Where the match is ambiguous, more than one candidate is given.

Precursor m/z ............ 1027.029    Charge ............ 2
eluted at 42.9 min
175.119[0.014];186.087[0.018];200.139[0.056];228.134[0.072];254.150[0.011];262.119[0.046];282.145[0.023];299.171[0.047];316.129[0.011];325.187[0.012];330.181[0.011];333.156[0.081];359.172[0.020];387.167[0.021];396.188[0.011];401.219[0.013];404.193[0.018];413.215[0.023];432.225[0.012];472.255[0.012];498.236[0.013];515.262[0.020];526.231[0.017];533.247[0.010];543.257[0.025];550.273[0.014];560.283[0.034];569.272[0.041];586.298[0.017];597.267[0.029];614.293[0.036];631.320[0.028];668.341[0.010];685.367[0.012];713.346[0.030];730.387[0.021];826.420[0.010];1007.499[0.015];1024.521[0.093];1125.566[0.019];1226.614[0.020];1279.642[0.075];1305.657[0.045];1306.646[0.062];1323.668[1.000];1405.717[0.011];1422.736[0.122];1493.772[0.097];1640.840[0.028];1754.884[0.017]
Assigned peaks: 175.119 (y1); 186.087 (AN internal); 200.139 (a2); 228.134 (b2); 262.119 (NF internal); 282.145 (b3-NH3); 299.171 (b3); 333.156 (ANF internal); 396.188 (b4-NH3); 404.193 (ANFA internal); 413.215 (b4); 432.225 (NFAV internal); 533.247 (y4-NH3); 543.257 (b5-NH3); 550.273 (y4); 560.283 (b5); 614.293 (b6-NH3); 631.320 (b6); 730.387 (b7); 826.420 (y6); 1007.499 (y8-NH3); 1024.521 (y8); 1125.566 (y9); 1226.614 (y10); 1305.657 (y11-H2O); 1306.646 (y11-NH3); 1323.668 (y11); 1405.717 (y12-NH3); 1422.736 (y12); 1493.772 (y13); 1640.840 (y14); 1754.884 (y15)
Candidates: {"NLANFAVPTTPTIYNFNR": "99%"}
Modifications: none; Molecular formula: C94H141N25O27; Calculated mass: 2052.0429 Da; Explained intensity: 85%; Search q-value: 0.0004; From protein: Chitinase ChiA (chiA, A5FB63); Species: Flavobacterium johnsoniae; Specificity: one end was not made by the enzyme; Order not fixed by the main ion series: N1-L2, P11-T12, I13-Y14, N15-N17

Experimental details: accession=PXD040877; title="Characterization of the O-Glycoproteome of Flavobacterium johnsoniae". The material is from Flavobacterium johnsoniae UW101. Digestion: trypsin. Tandem mass spectra were obtained on Orbitrap Fusion Lumos.